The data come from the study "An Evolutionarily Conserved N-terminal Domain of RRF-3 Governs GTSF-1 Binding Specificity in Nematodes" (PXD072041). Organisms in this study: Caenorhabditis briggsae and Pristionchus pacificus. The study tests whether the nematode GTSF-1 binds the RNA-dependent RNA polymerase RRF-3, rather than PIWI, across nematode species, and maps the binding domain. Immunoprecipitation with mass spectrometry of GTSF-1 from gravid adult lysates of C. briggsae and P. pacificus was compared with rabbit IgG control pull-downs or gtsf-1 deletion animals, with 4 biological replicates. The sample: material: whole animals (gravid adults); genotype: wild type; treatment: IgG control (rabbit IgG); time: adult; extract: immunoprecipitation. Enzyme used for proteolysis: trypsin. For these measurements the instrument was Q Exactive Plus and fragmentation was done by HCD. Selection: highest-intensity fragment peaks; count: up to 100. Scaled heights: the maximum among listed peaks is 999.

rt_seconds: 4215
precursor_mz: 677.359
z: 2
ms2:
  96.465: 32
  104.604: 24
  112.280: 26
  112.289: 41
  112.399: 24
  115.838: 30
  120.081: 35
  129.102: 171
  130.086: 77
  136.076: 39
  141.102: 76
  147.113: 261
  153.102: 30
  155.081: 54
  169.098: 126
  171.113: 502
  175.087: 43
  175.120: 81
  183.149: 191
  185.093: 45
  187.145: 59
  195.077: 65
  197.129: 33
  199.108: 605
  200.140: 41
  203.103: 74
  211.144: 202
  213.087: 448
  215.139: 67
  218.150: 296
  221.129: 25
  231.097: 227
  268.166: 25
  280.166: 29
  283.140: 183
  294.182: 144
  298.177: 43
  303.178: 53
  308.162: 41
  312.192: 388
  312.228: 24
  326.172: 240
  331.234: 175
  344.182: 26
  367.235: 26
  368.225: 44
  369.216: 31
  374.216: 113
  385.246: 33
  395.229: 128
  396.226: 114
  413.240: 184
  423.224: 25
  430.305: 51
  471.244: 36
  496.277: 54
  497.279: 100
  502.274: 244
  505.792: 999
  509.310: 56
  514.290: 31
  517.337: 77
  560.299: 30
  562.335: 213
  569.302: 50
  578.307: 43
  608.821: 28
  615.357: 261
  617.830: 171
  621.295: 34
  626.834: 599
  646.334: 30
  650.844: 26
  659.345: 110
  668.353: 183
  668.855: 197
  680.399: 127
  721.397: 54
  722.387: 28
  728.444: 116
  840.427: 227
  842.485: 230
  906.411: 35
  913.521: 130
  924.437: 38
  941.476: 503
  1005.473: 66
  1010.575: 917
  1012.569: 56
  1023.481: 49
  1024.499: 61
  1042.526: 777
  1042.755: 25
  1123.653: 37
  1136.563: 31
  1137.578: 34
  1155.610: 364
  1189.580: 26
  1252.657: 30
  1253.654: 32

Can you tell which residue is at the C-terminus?
Lysine, K.

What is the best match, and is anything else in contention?
1) TPLTTC[Carbamidomethyl]YSVLAK - 99%

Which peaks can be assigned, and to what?
y1 +K 147.113
y2 +A 218.150
y3 +L 331.234
y4 +V 430.305
y5 +S 517.337
y6 +Y 680.399
y7 +C[Carbamidomethyl] 840.427
y8 +T 941.476
y8^2 471.244
y9 +T 1042.526
y10 +L 1155.610
y10^2 578.307
y11 +P 1252.657
y11^2 626.834
b2 +TP 199.108
b3 +L 312.192
b4 +T 413.240
b5 +T 514.290
b9 1023.481
b10 +L 1136.563
y1-H2O 129.102
y1-NH3 130.086
y2-H2O 200.140
y10-H2O^2 569.302
y11-H2O^2 617.830
b3-H2O 294.182
b4-H2O 395.229
b5-H2O 496.277
b8-H2O 906.411
b9-H2O 1005.473
a2 171.113
a4 385.246
prec-H2O^2 668.353
int PL-CO 183.149
int TT-H2O 185.093
int LT-CO 187.145
int LT-H2O 197.129
int TT 203.103
int PL 211.144
int LT 215.139
imm. Y 136.076
prec-H2O^2 iso1 668.855
y11 iso1 1253.654

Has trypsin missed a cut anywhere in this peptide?
It has none.